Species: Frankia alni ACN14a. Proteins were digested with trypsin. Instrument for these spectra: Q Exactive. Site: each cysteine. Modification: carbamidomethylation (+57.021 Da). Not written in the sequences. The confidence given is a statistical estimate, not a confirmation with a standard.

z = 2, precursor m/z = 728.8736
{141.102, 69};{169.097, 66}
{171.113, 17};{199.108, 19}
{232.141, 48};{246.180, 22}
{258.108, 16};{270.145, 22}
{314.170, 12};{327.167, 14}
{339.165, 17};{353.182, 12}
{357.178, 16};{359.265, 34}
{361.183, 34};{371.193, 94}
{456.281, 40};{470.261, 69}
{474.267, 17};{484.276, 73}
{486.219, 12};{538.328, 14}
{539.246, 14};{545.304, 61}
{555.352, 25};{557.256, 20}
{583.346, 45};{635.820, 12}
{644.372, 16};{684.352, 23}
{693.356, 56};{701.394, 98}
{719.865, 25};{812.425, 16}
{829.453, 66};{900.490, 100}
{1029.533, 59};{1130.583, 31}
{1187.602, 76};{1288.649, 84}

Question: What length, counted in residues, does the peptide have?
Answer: Residues: 15.

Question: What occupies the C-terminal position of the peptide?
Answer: Arginine, written R.

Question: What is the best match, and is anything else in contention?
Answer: APTGTEAQGVAIEGR [very high]

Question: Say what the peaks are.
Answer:
a2 141.102
b2 169.097
int(VA) 171.113
int(PT) 199.108
y2 232.141
b3 270.145
int(AIE) 314.170
b4 327.167
int(PTGT) 357.178
y3 361.183
int(AIEG) 371.193
y4 474.267
int(PTGTE) 486.219
b6-H2O 539.246
y5 545.304
b6 557.256
y13-H2O²⁺ 635.820
y6 644.372
y14-H2O²⁺ 684.352
y14²⁺ 693.356
y7 701.394
precursor-H2O²⁺ 719.865
y8-NH3 812.425
y8 829.453
y9 900.490
y10 1029.533
y11 1130.583
y12 1187.602
y13 1288.649

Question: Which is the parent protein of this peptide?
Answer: Translation initiation factor IF-2 (infB, Q0RDS4), residues 689 to 703.